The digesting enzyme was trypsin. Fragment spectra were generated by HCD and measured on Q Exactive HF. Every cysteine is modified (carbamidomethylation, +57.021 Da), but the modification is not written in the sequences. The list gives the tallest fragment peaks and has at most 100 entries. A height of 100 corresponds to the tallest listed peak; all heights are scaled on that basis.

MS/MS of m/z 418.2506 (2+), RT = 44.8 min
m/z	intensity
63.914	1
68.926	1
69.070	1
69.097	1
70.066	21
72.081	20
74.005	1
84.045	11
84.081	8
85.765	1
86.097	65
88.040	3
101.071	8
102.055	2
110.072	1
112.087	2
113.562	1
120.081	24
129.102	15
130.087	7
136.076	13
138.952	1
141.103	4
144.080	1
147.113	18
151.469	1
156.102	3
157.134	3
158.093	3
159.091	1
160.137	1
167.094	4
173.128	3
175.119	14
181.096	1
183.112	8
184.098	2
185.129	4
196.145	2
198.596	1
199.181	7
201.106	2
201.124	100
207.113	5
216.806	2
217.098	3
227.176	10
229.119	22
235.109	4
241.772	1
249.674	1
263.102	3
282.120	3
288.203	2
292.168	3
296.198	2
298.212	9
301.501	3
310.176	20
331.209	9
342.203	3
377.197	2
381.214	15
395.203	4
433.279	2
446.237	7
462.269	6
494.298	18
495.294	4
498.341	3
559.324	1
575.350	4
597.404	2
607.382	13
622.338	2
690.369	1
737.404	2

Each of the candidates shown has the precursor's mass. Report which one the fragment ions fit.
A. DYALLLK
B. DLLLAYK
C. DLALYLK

B, which is DLLLAYK.

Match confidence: 99%
Assigned peaks: 84.081 (Imm-K-NH3) | 86.097 (Imm-L/I) | 88.040 (a1) | 129.102 (y1-H2O) | 130.087 (y1-NH3) | 136.076 (Imm-Y) | 147.113 (y1) | 157.134 (internal-LA-CO) | 185.129 (internal-LA) | 199.181 (internal-LL-CO) | 201.124 (a2) | 207.113 (internal-AY-CO) | 227.176 (internal-LL) | 229.119 (b2) | 235.109 (internal-AY) | 292.168 (y2-H2O) | 298.212 (internal-LLA) | 310.176 (y2) | 342.203 (b3) | 381.214 (y3) | 494.298 (y4) | 607.382 (y5)